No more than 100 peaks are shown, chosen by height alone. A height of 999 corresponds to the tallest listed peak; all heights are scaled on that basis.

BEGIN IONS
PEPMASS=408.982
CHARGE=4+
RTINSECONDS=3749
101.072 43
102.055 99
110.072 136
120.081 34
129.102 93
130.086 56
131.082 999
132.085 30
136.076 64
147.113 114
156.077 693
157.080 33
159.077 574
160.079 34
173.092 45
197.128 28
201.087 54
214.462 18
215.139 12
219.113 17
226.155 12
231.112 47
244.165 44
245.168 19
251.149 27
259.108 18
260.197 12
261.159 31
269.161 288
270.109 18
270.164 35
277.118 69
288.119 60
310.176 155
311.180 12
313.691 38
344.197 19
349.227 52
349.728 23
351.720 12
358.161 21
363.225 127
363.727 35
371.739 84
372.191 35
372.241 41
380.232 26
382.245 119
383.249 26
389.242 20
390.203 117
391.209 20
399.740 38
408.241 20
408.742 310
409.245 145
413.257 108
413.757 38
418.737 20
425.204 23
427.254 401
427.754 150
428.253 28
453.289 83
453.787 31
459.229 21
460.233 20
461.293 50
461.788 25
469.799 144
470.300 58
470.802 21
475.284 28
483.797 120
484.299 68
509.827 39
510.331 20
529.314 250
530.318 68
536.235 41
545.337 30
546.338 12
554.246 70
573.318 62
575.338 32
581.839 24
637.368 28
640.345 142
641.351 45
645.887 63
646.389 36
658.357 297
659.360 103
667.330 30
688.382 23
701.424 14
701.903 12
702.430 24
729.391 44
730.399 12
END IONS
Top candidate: RLREAVQLLEDYK
Est. probability: 0.99
Modifications: none; Formula: C72H121N21O22; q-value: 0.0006; From protein: Sideroflexin-5 (Sfxn5, Q925N0); Species: Mus musculus; Neutral mass: 1631.899 Da; Residues whose order the peaks leave open: R1-A5
Peak annotations:
101.07 → imm. Q
102.06 → imm. E
129.10 → y1-18
130.09 → y1-17
136.08 → imm. Y
147.11 → y1
310.18 → y2
311.18 → y2 isotope
313.69 → b5(2+)
363.23 → b6(2+)
363.73 → b6(2+) isotope
418.74 → b7-17(2+)
425.20 → y3
427.25 → b7(2+)
427.75 → b7(2+) isotope
428.25 → b7(2+) 2nd isotope
475.28 → b8-17(2+)
483.80 → b8(2+)
484.30 → b8(2+) isotope
536.24 → y4-18
554.25 → y4
667.33 → y5

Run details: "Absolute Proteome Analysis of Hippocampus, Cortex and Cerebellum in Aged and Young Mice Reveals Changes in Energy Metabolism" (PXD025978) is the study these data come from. Origin (species): Mus musculus. Conditions of this sample: strain: C57BL/10J; extract: SDS lysate, MED FASP LysC and trypsin digest. The enzyme used for digestion was trypsin. Mass spectrometer Q Exactive HF, fragmentation HCD.